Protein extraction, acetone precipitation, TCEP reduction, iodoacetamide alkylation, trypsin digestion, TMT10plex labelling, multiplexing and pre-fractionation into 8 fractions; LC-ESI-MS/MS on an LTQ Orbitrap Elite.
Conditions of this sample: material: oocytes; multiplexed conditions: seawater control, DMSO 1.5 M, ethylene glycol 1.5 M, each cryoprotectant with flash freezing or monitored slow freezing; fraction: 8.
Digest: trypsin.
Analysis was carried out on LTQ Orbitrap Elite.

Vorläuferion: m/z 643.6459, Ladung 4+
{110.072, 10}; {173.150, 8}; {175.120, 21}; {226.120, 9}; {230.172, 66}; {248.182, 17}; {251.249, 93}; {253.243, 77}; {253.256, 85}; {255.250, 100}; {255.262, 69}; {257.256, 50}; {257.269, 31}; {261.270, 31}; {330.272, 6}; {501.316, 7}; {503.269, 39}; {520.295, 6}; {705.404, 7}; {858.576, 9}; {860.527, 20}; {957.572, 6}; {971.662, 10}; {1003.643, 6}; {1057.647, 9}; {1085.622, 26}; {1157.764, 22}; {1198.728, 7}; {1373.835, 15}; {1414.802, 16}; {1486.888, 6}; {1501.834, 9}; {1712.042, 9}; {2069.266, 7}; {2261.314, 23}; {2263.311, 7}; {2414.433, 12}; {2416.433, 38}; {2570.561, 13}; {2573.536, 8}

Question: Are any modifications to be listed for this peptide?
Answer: Yes, it is modified: a TMT 6/10/11-plex tag on the N-terminus, a TMT 6/10/11-plex tag on K4 and a TMT 6/10/11-plex tag on K13.

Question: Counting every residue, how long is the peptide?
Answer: Number of residues: 17.

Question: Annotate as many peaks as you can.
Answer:
m/z 230.172: tag ion
m/z 503.269: b3
m/z 1157.764: y8
m/z 175.120: y1
m/z 860.527: b4
m/z 1414.802: b9
m/z 1373.835: y10
m/z 971.662: y6
m/z 1501.834: b10
m/z 858.576: y5
m/z 1712.042: y13
m/z 501.316: y4
m/z 1198.728: b7
m/z 957.572: b5

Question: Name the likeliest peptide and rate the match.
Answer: [TMT6plex]-TGDK[TMT6plex]PQITDSVIK[TMT6plex]VNLR
How sure: 99%

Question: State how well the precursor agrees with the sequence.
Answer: The computed m/z is 643.6414; the error is therefore +7.0 ppm.

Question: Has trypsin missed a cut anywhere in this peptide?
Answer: Cleavage was missed after K13, for a total of 1.

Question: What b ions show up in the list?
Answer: b3, b4, b5, b7, b9 and b10.